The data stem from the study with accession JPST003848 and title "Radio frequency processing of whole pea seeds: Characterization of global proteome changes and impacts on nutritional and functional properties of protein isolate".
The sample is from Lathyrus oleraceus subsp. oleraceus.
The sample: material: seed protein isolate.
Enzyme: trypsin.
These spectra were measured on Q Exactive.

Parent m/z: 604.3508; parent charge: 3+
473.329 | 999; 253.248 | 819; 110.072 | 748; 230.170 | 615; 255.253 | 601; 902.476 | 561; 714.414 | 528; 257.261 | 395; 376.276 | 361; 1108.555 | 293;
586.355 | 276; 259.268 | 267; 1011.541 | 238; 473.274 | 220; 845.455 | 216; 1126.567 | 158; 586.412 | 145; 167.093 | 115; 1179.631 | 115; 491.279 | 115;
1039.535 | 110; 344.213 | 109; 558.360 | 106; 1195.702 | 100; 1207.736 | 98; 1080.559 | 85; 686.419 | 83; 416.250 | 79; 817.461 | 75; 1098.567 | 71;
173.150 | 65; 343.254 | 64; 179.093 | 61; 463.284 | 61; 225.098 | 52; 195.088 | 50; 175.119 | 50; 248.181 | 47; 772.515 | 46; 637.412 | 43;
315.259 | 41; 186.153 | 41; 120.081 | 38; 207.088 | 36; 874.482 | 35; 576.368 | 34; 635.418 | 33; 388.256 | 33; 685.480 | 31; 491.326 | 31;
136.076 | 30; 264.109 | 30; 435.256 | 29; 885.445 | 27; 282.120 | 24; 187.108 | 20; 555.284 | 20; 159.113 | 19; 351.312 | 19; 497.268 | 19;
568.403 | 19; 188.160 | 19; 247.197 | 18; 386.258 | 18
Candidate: (+229.16)-WGLQMGHSVLPK(+229.16)
P(correct): 99%
Mods: a TMT 6/10/11-plex tag on the N-terminus and a TMT 6/10/11-plex tag on K12
Formula: C78[13C]8H137N19[15N]2O19S
Precursor error: -1.3 ppm
Bond coverage: 11 of 11
Residues the ladder does not order: none
Peak annotations:
- 473.33: y2
- 110.07: immonium H
- 230.17: tag ion
- 902.48: b6
- 714.41: b4
- 376.28: y1
- 1108.56: b8-18
- 586.36: b3
- 1011.54: a7
- 473.27: b2
- 845.46: b5
- 1126.57: b8
- 586.41: y3
- 167.09: int. GH-28
- 1039.54: b7
- 558.36: a3
- 686.42: a4
- 416.25: b1
- 817.46: a5
- 1098.57: a8
- 225.10: int. HS
- 195.09: int. GH
- 772.52: y5
- 207.09: int. HS-18
- 874.48: a6
- 388.26: a1
- 685.48: y4
- 264.11: int. GHS-18
- 885.45: b6-17
- 282.12: int. GHS
- 187.11: int. SV
- 159.11: int. SV-28
- 568.40: y3-18